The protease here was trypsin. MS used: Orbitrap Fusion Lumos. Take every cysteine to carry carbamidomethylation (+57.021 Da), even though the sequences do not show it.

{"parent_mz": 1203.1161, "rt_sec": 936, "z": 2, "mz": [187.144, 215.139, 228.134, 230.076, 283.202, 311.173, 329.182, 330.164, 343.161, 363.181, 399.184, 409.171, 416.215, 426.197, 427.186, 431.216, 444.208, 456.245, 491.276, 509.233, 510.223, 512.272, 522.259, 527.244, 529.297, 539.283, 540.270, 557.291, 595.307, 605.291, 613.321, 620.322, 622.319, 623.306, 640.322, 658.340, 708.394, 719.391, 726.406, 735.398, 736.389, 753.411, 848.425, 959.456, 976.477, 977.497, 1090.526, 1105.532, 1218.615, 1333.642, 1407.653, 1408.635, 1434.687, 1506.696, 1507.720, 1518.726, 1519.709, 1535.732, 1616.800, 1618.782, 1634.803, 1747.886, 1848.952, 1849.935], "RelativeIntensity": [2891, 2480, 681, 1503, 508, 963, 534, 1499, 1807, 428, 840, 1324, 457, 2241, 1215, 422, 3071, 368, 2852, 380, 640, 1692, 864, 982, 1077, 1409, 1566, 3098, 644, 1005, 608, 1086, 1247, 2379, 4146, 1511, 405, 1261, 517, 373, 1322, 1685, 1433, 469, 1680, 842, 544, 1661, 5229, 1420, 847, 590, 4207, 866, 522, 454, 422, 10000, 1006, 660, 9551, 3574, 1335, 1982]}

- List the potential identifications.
  TLDNLTIVTTDLEQEVEGMRK
Certainty: 0.99

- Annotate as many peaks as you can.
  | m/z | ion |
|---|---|
| 491.276 | y4 |
| 620.322 | y5 |
| 719.391 | y6 |
| 848.425 | y7 |
| 976.477 | y8 |
| 1105.532 | y9 |
| 1218.615 | y10 |
| 1333.642 | y11 |
| 1434.687 | y12 |
| 1535.732 | y13 |
| 1634.803 | y14 |
| 1747.886 | y15 |
| 1848.952 | y16 |
| 215.139 | b2 |
| 330.164 | b3 |
| 444.208 | b4 |
| 557.291 | b5 |
| 658.340 | b6 |
| 959.456 | y8-NH3 |
| 1518.726 | y13-NH3 |
| 1616.800 | y14-H2O |
| 426.197 | b4-H2O |
| 427.186 | b4-NH3 |
| 539.283 | b5-H2O |
| 540.270 | b5-NH3 |
| 640.322 | b6-H2O |
| 753.411 | b7-H2O |
| 187.144 | a2 |
| 416.215 | a4 |
| 529.297 | a5 |
| 228.134 | NL internal |
| 230.076 | DN internal |
| 311.173 | NLT-H2O internal |
| 329.182 | NLT internal |
| 343.161 | LDN internal |
| 431.216 | TTDL internal |
| 456.245 | LDNL internal |

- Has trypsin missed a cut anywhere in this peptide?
  1 skipped, after R20.